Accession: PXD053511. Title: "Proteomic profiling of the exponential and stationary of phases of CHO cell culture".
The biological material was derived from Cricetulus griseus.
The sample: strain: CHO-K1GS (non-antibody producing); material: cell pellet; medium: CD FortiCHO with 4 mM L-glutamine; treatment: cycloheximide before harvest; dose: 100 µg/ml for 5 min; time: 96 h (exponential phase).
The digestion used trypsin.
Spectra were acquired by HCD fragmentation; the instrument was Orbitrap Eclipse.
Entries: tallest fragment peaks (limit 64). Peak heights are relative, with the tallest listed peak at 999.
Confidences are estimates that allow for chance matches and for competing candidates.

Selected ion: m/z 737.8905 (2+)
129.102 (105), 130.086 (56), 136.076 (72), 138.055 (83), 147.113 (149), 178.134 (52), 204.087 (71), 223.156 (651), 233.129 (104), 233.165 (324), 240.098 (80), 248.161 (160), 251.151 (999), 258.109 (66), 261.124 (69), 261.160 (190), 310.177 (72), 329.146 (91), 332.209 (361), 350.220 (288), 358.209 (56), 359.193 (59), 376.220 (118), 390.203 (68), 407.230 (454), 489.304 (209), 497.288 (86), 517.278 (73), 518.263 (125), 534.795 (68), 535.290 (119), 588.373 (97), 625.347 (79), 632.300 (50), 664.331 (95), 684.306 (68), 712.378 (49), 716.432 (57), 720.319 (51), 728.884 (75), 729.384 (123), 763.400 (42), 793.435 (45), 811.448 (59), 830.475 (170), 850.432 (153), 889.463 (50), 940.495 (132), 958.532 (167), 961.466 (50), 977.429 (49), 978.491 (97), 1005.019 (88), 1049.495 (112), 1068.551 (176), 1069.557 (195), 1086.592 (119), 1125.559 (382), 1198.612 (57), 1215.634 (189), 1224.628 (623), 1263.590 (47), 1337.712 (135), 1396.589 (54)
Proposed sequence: HLVFQSVEQPYK [high]
Modified residues: none
Formula: C69H103N17O19
Calculated monoisotopic mass: 1473.7616 Da
Mass error: +3.3 ppm
Intensity explained: 69%
Source protein: NADH dehydrogenase [ubiquinone] iron-sulfur protein 5 (Ndufs5, A0A3L7I7X9)
Measured neutral mass: 1473.766 Da
Fragment ions: 147.113 [y(1)]; 310.177 [y(2)]; 407.230 [y(3)]; 535.290 [y(4)]; 664.331 [y(5)]; 763.400 [y(6)]; 850.432 [y(7)]; 978.491 [y(8)]; 1125.559 [y(9)]; 1224.628 [y(10)]; 1337.712 [y(11)]; 251.151 [b(2)]; 350.220 [b(3)]; 497.288 [b(4)]; 625.347 [b(5)]; 712.378 [b(6)]; 811.448 [b(7)]; 940.495 [b(8)]; 1068.551 [b(9)]; 129.102 [y(1)-H2O]; 130.086 [y(1)-NH3]; 390.203 [y(3)-NH3]; 517.278 [y(4)-H2O]; 518.263 [y(4)-NH3]; 961.466 [y(8)-NH3]; 332.209 [b(3)-H2O]; 793.435 [b(7)-H2O]; 223.156 [a(2)]; 728.884 [precursor-H2O(2+)]; 233.129 [int. PY-CO]; 240.098 [int. EQ-H2O]; 258.109 [int. EQ]; 261.124 [int. PY]; 136.076 [Imm-Y]; 729.384 [precursor-H2O(2+) M+1]; 1069.557 [b(9) M+1]